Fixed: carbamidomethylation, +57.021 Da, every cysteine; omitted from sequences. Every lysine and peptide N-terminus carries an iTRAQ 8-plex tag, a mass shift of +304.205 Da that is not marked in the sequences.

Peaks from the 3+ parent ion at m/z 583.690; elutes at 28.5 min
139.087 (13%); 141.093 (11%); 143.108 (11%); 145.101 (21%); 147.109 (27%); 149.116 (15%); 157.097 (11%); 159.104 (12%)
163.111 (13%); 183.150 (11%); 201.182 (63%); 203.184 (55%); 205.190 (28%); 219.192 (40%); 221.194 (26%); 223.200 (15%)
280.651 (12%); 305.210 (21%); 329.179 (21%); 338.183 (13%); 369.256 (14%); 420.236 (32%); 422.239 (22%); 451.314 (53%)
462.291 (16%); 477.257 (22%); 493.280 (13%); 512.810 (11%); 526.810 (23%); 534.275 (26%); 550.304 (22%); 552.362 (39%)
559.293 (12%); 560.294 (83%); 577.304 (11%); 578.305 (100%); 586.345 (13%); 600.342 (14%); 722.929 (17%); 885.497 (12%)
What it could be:
1. KGEEFVK	probable, 90%
Molecular formula: C59[13C]21H133N18[15N]3O21
Backbone bonds with an ion: 5 of 6
Protein's organism: Capra hircus
Fragment annotation:
451.314 → y_1
369.256 → b_1(2+)
462.291 → b_3(2+)
526.810 → b_4(2+)
600.342 → b_5(2+)
305.210 → tag ion

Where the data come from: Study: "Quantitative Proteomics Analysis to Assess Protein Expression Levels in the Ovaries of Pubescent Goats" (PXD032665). organism=Capra hircus. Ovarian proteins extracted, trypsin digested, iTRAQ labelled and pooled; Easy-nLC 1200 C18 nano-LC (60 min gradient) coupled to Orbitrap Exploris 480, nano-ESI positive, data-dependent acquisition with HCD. The sample: strain: Anhui white goat; material: ovary; itraq mix: prepubertal and pubertal ovaries. Digestion enzyme: trypsin.